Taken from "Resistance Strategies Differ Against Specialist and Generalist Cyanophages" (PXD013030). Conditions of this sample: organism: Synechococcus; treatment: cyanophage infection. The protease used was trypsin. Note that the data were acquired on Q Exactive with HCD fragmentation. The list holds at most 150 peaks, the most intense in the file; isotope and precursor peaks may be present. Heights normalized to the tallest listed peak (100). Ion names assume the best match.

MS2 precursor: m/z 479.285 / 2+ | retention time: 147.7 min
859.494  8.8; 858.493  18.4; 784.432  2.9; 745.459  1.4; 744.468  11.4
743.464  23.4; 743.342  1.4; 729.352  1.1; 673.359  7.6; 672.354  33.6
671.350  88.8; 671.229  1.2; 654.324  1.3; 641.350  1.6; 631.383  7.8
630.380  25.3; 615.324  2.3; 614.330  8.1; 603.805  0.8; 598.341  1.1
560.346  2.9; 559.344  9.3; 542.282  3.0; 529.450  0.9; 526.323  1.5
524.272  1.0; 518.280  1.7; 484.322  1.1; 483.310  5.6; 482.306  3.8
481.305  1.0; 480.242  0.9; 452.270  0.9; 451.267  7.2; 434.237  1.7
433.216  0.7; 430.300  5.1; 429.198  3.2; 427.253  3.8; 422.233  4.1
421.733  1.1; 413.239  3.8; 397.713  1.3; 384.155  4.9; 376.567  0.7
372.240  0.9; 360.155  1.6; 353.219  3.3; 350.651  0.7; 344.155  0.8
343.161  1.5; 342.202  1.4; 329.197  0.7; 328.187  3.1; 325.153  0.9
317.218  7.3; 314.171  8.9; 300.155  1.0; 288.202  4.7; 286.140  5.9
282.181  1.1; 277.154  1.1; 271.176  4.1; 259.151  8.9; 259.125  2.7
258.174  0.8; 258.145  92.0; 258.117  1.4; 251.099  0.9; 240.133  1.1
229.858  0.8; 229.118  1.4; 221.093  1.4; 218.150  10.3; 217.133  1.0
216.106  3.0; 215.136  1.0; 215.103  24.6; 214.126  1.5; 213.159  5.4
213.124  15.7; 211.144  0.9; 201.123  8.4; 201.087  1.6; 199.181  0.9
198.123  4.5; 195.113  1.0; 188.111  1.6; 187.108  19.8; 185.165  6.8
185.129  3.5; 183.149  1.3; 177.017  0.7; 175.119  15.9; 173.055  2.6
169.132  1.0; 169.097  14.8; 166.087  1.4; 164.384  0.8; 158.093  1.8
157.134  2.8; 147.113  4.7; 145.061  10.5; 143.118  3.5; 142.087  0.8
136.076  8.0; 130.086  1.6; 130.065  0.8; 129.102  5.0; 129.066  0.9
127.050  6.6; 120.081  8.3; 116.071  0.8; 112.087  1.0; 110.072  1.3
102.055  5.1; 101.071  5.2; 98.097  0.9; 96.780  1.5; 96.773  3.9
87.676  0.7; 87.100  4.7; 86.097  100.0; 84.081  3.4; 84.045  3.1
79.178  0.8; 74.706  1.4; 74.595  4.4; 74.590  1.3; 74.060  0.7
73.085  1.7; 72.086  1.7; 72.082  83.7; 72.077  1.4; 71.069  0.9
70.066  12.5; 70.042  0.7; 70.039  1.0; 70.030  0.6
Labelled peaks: 72.08 -> imm. V, 73.09 -> imm. V iso1, 84.05 -> imm. E-H2O, 84.08 -> imm. K-NH3, 86.10 -> imm. L/I, 87.10 -> imm. L/I iso1, 102.06 -> imm. E, 129.10 -> y1-H2O+, 130.09 -> y1-NH3+, 147.11 -> y1+, 157.13 -> internal LA-CO, 185.13 -> internal LA, 185.17 -> internal IV-CO, 187.11 -> a2+, 188.11 -> a2+ iso1, 201.09 -> internal AE, 201.12 -> y2-NH3+, 213.16 -> internal IV, 215.10 -> b2+, 216.11 -> b2+ iso1, 218.15 -> y2+, 229.12 -> internal DL, 300.16 -> internal DLA, 314.17 -> internal LAE, 317.22 -> y3+, 328.19 -> b3+, 342.20 -> internal EIV, 372.24 -> y7++, 413.24 -> internal AEIV, 427.25 -> internal LAEI, 429.20 -> internal DLAE, 430.30 -> y4+, 559.34 -> y5+, 560.35 -> y5+ iso1, 630.38 -> y6+, 631.38 -> y6+ iso1, 641.35 -> b6+, 743.46 -> y7+, 744.47 -> y7+ iso1, 745.46 -> y7+ iso2, 858.49 -> y8+, 859.49 -> y8+ iso1
Best candidate: VDLAEIVAK
Posterior probability: 0.99
Mods: none | Calculated monoisotopic mass: 956.5542 Da | Residues whose order the peaks leave open: none